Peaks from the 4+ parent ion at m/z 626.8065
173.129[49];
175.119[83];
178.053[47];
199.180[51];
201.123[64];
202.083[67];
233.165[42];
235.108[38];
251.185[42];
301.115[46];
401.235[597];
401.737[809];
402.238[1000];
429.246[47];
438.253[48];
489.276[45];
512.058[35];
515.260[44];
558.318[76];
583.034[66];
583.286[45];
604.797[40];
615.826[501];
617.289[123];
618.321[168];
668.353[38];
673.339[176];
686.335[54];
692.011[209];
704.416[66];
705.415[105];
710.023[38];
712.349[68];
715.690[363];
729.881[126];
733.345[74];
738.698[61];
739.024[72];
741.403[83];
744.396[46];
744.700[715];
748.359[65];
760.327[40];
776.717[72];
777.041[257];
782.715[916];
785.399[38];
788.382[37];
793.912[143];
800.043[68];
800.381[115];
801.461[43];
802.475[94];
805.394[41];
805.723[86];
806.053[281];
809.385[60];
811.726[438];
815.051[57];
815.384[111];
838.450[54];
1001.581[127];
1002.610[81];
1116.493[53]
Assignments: y1 = 175.119, y4 = 489.276, y5 = 618.321, y6 = 733.345, y9(2+) = 558.318, y10(2+) = 615.826, y11(2+) = 673.339, y12(2+) = 729.881, y13(2+) = 793.912, y17(3+) = 692.011, y18(3+) = 715.690, y19(3+) = 744.700, y20(3+) = 782.715, y21(3+) = 811.726, y13-17(2+) = 785.399, internal-TV-28 = 173.129, internal-TV = 201.123, internal-SN = 202.083
Proposed peptide: ASNSASREDQLDDRLIDENTVR
How sure: very high
Modifications: none | Monoisotopic mass: 2503.1899 Da | Precursor error: +2.8 ppm | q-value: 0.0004 | Protein match: RNA polymerase-associated protein LEO1 (LEO1, P38439) | Taxon: Saccharomyces cerevisiae | Order not fixed by the main ion series: S6-D9, R14-I16, N19-V21

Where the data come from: The material is from Saccharomyces cerevisiae. FLAG-tagged Xrn1 interactome affinity purified from yeast, separated by SDS-PAGE, in-gel trypsin digestion, LC-MS/MS on Q Exactive. Sample conditions: treatment: anti-FLAG pull-down (bait Xrn1-FLAG); extract: SDS-PAGE in-gel tryptic digest. Cleavage enzyme: trypsin. Instrument: Q Exactive, HCD.